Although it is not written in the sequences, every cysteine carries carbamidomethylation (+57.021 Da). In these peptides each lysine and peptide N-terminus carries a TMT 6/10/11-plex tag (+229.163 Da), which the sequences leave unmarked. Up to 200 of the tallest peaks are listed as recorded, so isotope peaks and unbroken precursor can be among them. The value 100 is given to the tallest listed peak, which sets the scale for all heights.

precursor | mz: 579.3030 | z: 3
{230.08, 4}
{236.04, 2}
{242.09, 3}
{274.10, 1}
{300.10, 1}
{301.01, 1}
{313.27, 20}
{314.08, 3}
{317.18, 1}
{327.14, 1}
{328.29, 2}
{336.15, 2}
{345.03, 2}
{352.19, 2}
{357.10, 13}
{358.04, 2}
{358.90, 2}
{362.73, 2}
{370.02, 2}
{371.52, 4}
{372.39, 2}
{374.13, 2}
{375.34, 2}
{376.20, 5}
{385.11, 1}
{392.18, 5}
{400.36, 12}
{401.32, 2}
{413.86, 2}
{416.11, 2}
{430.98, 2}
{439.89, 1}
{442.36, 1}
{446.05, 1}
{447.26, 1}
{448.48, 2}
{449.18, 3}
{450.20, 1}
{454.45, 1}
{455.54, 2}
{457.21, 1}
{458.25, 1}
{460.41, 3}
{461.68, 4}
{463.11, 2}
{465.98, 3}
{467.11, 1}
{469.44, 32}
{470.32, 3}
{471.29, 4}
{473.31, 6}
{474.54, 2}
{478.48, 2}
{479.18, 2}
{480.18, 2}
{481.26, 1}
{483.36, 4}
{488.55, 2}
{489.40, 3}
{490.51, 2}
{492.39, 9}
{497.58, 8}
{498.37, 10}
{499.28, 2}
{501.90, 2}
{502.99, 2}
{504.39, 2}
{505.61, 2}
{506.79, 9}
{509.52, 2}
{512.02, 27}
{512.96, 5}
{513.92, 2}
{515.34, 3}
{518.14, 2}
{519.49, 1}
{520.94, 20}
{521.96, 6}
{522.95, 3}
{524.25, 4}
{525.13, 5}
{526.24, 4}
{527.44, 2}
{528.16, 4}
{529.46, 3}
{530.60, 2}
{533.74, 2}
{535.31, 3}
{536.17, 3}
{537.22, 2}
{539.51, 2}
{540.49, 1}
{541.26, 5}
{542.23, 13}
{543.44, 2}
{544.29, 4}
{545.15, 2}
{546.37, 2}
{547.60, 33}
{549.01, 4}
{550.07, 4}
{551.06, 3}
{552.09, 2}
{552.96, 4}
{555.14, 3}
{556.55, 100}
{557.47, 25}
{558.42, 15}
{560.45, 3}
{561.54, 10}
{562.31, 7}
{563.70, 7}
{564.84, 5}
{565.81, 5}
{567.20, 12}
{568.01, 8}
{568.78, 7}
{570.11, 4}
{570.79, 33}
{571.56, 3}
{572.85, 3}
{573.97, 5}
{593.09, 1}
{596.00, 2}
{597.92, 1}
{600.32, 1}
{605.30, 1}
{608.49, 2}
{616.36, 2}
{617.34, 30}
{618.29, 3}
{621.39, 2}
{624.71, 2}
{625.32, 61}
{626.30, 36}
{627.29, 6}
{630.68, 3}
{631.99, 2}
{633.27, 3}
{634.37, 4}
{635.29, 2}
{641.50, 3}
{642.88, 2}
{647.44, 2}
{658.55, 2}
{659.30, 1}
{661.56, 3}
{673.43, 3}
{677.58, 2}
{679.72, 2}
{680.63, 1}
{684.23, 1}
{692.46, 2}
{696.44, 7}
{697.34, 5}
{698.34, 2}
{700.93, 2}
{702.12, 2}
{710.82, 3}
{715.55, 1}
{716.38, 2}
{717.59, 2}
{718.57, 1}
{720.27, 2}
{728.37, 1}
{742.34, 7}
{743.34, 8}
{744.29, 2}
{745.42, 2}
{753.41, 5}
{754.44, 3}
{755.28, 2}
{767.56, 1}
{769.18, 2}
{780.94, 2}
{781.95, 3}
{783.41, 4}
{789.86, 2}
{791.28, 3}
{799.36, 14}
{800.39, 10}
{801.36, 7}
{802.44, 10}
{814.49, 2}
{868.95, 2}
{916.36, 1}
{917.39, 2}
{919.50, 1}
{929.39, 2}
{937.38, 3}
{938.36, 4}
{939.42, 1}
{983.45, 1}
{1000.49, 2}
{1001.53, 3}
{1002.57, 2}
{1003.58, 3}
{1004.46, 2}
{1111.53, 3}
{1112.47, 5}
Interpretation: GETGPAGPSGAPGPAGAR
Match probability: 90%
Modifications: only the fixed ones
Monoisotopic mass: 1734.8852 Da
Mass error: +1.1 ppm
Protein: Collagen alpha-1(III) chain (Col3a1, P08121)
Position in protein: 1064-1081
Species: Mus musculus
Neutral mass: 1734.887 Da
Order not shown by the fragments: G1-A6, P8-S9, P12-G13, P14-R18
Fragment annotation:
313.27	y7^2+
357.10	y4-NH3
358.04	y4-NH3 13C
400.36	b7^2+
469.44	y11^2+
471.29	y5
492.39	b9^2+
512.02	b10-H2O^2+
520.94	b10^2+
547.60	b11-H2O^2+
556.55	b11^2+
625.32	y7
696.44	y8
742.34	b6
753.41	y9
754.44	y9 13C
799.36	b7
1111.53	b11

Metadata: This sample is of Mus musculus origin. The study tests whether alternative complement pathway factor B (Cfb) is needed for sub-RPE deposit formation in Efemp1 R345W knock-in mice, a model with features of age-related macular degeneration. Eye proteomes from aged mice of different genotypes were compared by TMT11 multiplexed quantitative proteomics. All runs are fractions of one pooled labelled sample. Peptides were generated by digestion with trypsin. Instrument: Orbitrap Fusion Lumos, CID. Fragments were measured at unit resolution, so match them within 0.5 m/z.